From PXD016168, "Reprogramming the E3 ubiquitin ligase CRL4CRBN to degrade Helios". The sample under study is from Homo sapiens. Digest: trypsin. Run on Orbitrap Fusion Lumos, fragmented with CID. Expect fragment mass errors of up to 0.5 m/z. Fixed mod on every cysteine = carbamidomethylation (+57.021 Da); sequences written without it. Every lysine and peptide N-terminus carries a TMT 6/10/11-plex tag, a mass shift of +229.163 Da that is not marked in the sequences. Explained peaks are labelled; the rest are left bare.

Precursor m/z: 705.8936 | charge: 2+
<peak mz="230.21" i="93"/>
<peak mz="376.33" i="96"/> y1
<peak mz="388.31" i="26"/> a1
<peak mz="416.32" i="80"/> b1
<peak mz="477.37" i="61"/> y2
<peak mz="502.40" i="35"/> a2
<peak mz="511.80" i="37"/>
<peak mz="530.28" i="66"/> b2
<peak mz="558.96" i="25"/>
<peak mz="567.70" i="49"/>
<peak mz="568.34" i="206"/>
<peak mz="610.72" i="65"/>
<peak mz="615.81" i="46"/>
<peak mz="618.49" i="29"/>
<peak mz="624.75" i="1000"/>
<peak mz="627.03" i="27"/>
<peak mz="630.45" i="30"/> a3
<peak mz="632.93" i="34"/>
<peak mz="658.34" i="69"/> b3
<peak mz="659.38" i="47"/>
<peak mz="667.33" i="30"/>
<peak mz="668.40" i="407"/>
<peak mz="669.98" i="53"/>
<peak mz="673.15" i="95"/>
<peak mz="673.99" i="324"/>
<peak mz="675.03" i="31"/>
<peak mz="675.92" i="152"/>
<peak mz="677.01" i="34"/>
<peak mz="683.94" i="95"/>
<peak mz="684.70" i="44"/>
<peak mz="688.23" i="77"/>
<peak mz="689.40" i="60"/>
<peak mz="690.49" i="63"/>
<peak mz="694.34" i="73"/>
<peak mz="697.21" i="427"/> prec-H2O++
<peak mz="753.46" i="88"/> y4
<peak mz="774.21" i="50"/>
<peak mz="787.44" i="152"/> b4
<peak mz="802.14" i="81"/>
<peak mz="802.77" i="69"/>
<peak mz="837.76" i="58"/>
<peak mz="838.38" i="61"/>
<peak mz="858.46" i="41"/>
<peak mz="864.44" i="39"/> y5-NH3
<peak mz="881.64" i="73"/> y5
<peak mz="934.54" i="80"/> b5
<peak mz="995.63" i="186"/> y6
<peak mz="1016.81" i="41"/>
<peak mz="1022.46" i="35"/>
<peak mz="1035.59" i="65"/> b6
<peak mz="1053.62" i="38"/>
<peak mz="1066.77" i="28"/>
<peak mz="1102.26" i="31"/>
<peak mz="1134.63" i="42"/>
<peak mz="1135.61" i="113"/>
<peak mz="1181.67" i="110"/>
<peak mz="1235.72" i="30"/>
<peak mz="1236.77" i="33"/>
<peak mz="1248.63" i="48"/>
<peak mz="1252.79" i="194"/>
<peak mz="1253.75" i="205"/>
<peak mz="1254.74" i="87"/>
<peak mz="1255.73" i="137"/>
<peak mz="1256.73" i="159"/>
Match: WNQEFTK (0.99)
PTMs: only the fixed ones
Theoretical neutral mass: 1409.7709 Da
Precursor error: +1.2 ppm
From protein: Endoribonuclease Dicer (DICER1, Q9UPY3)
Residues: 138-144
Precursor neutral mass: 1409.773 Da
Residues the ladder does not order: none